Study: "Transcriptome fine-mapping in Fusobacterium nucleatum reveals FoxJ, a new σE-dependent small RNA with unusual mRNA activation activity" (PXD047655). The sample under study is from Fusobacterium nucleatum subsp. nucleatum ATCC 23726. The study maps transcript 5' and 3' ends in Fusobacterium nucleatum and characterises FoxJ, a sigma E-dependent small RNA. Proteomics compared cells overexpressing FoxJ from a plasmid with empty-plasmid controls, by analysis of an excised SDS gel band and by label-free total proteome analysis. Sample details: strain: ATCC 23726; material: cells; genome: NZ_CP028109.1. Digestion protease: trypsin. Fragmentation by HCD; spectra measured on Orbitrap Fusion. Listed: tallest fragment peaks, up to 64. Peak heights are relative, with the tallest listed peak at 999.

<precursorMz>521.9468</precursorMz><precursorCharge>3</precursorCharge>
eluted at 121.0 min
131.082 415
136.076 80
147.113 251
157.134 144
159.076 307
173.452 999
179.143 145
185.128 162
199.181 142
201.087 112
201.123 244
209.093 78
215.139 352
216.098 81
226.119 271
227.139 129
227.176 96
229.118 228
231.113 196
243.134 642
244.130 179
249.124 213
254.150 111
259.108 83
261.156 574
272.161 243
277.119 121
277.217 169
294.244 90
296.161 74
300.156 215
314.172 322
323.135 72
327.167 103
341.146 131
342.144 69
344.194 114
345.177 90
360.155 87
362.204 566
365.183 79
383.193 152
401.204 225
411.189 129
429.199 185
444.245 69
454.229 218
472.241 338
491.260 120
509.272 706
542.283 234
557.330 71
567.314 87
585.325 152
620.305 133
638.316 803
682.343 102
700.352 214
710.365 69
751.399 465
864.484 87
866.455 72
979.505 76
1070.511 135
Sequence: SALEALDILEFTNK
Match confidence: 99%
Also possible: none
Elemental formula: C70H114N16O24 | Monoisotopic mass: 1562.8192 Da | Matched intensity: 77% | Cleavages seen: 12 of 13 | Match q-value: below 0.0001 | Protein match: Large ribosomal subunit protein uL22 (rplV, Q8RIG0) | Location: 28-41 | Species: Fusobacterium nucleatum | Precursor neutral mass: 1562.819 Da | Stretches of unproven order: S1-A2
Annotated peaks: 147.113 (y1); 261.156 (y2); 131.082 (y2 2+); 362.204 (y3); 509.272 (y4); 638.316 (y5); 751.399 (y6); 864.484 (y7); 979.505 (y8); 159.076 (b2); 272.161 (b3); 401.204 (b4); 472.241 (b5); 585.325 (b6); 700.352 (b7); 244.130 (y2-NH3); 344.194 (y3-H2O); 345.177 (y3-NH3); 491.260 (y4-H2O); 620.305 (y5-H2O); 254.150 (b3-H2O); 383.193 (b4-H2O); 454.229 (b5-H2O); 567.314 (b6-H2O); 682.343 (b7-H2O); 444.245 (a5); 557.330 (a6); 157.134 (int(AL-CO)); 185.128 (int(AL)); 199.181 (int(IL-CO)); 201.087 (int(EA)); 201.123 (int(LD-CO)); 215.139 (int(LE-CO)); 216.098 (int(TN)); 227.176 (int(IL)); 229.118 (int(LD)); 231.113 (int(FT-H2O)); 243.134 (int(LE)); 249.124 (int(FT)); 259.108 (int(EF-H2O)); 277.119 (int(EF)); 296.161 (int(ALE-H2O)); 300.156 (int(ALD)); 314.172 (int(ALE)); 429.199 (int(EALD))